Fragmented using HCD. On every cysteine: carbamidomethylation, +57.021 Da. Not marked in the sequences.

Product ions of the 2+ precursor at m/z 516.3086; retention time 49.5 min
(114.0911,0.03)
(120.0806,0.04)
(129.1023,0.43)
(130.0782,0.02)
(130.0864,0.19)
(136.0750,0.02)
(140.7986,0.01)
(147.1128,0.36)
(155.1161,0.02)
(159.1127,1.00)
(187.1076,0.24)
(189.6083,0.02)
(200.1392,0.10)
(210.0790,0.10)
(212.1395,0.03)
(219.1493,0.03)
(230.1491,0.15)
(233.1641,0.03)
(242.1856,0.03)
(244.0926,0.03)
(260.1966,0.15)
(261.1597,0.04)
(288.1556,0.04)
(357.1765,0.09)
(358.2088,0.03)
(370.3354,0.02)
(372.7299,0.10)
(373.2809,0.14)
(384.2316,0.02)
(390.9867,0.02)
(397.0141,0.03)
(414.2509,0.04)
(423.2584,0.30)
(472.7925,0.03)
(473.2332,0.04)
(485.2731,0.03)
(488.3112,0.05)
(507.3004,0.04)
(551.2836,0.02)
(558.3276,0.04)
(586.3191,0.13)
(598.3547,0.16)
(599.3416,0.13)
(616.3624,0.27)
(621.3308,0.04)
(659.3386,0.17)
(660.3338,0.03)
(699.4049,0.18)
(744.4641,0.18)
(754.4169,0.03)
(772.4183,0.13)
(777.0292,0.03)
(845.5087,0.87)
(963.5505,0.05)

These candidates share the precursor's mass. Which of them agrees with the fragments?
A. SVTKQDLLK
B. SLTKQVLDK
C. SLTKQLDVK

SVTKQDLLK, listed as A. Match counts for b and y ions: 14 for A, 3 for B and 3 for C.

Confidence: 0.99
Explained peaks:
* 129.10 = y(1)-H2O
* 130.09 = y(1)-NH3
* 147.11 = y(1)
* 159.11 = a(2)
* 187.11 = b(2)
* 212.14 = internal TK-H2O
* 230.15 = internal TK
* 242.19 = y(2)-H2O
* 244.09 = internal QD
* 260.20 = y(2)
* 288.16 = b(3)
* 357.18 = internal QDL
* 358.21 = internal TKQ
* 372.73 = y(6)^2
* 373.28 = y(3)
* 414.25 = y(7)-H2O^2
* 423.26 = y(7)^2
* 472.79 = y(8)^2
* 473.23 = internal TKQD
* 485.27 = internal KQDL
* 488.31 = y(4)
* 507.30 = precursor-H2O^2
* 598.35 = y(5)-H2O
* 599.34 = y(5)-NH3
* 616.36 = y(5)
* 659.34 = b(6)
* 744.46 = y(6)
* 772.42 = b(7)
* 845.51 = y(7)